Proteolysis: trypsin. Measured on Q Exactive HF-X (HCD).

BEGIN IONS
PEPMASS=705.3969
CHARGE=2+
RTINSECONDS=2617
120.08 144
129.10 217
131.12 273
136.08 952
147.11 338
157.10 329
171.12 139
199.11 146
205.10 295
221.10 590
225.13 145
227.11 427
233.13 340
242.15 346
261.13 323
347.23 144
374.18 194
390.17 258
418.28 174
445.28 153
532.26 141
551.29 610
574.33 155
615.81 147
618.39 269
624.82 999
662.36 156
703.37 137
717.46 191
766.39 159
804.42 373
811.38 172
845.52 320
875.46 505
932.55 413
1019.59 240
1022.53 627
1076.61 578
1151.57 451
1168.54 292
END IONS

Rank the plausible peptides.
YGLGSSGAVTVATVK [confident]

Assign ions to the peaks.
y1-H2O at 129.10; imm(Y) at 136.08; y1 at 147.11; b2 at 221.10; y3 at 347.23; y6 at 618.39; y7 at 717.46; y9 at 845.52; y10 at 932.55; y11 at 1019.59; y12 at 1076.61
Probably co-isolated: YPEFATEEGQLK (2+, m/z 706.35): b2 at 261.13; b3 at 390.17; y4 at 445.28; y5 at 574.33; y6 at 703.37; y7 at 804.42; y8 at 875.46; y9 at 1022.53; y10 at 1151.57